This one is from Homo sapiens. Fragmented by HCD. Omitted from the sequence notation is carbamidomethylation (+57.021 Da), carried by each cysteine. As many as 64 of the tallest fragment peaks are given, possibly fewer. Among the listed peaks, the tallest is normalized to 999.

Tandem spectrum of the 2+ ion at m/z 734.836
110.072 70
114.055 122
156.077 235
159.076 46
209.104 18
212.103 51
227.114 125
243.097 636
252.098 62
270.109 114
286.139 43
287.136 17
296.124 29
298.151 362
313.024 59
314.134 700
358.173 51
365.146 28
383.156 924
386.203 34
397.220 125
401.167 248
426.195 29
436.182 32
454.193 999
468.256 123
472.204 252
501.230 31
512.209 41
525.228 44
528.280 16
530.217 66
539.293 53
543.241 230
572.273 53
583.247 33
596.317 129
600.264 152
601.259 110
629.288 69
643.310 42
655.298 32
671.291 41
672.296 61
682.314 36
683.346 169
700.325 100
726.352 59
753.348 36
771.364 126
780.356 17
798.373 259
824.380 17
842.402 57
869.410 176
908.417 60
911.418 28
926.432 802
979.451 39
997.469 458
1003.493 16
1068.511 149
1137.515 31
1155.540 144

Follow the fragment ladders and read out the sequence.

The 2+ precursor at m/z 734.836 corresponds to a neutral mass of 1467.657 Da.

Starting from water plus a proton (19.018), the y series reads from the C-terminus:
y1 156.077: +137.059 = H
y2 227.114: +71.037 = A
y3 298.151: +71.037 = A
y4 397.220: +99.069 = V
y5 468.256: +71.036 = A
y6 539.293: +71.037 = A
y7 596.317: +57.024 = G
y8 683.346: +87.029 = S
y9 798.373: +115.027 = D
y10 869.410: +71.037 = A
y11 926.432: +57.022 = G
y12 997.469: +71.037 = A
y13 1068.511: +71.042 = A
y14 1155.540: +87.029 = S
Going from the last y ion to the whole peptide (MH+): 313.12 = residues left unassigned

b series | from N-terminus | start H+ (1.007):
b1 114.055: +113.048 = A with the terminal +42.01
b2 243.097: +129.042 = E
b3 314.134: +71.037 = A
b4 401.167: +87.033 = S
b5 472.204: +71.037 = A
b6 543.241: +71.037 = A
b7 600.264: +57.023 = G

We match the spectrum to [+42.0106]-AEASAAGADSGAAVAAH, calculated mass 1467.659 Da.

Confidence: very strong
Assignments: 156.077 [y1], 227.114 [y2], 298.151 [y3], 397.220 [y4], 468.256 [y5], 539.293 [y6], 596.317 [y7], 683.346 [y8], 798.373 [y9], 869.410 [y10], 926.432 [y11], 997.469 [y12], 1068.511 [y13], 1155.540 [y14], 114.055 [b1], 243.097 [b2], 314.134 [b3], 401.167 [b4], 472.204 [b5], 543.241 [b6], 600.264 [b7], 209.104 [y2-H2O], 780.356 [y9-H2O], 908.417 [y11-H2O], 979.451 [y12-H2O], 296.124 [b3-H2O], 383.156 [b4-H2O], 454.193 [b5-H2O], 525.228 [b6-H2O], 286.139 [a3], 159.076 [int AS], 287.136 [int SAAG], 110.072 [immonium H]